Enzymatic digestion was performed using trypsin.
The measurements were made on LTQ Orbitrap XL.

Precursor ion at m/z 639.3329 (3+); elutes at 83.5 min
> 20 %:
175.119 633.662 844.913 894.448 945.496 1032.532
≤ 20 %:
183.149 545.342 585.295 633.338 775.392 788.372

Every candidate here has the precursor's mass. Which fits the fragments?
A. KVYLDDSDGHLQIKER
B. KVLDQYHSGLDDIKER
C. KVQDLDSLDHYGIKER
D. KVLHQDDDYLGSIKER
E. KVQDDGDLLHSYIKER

Candidate B. Matches among the b and y ions: 4 for A, 9 for B, 4 for C, 5 for D and 4 for E.

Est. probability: 0.99
Peaks accounted for:
- 844.913: y14²⁺
- 1032.532: y9
- 894.448: y15²⁺
- 633.662: p-NH3³⁺
- 945.496: y8
- 175.119: y1
- 788.372: y13²⁺
- 545.342: y4
- 585.295: y10²⁺
- 775.392: y6